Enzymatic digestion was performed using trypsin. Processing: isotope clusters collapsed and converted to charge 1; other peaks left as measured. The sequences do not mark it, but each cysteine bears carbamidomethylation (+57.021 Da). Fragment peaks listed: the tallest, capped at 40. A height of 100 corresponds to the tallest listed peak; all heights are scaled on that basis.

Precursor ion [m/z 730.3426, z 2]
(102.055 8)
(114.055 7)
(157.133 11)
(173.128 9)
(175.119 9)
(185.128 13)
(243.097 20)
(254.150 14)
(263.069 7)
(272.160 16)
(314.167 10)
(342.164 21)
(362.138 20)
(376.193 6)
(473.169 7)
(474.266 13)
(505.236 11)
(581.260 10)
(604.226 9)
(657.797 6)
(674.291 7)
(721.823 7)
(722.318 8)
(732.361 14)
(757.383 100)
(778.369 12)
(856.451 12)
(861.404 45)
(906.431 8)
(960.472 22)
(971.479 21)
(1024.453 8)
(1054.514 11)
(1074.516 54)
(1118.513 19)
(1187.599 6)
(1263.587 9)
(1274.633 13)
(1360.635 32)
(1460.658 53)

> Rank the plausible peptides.
1. [+42.0106]-AEVM[+15.9949]DVPADGLER (confidence 99%)

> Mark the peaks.
immonium E = 102.055 | b1 = 114.055 | y1 = 175.119 | b2 = 243.097 | a3 = 314.167 | b3 = 342.164 | VM[+15.9949]D internal = 362.138 | y4 = 474.266 | b5 = 604.226 | parent-NH3++ = 721.823 | parent-NH3++ 13C = 722.318 | y7 = 757.383 | y8 = 856.451 | y9 = 971.479 | y10-CH4SO = 1054.514 | y10 = 1118.513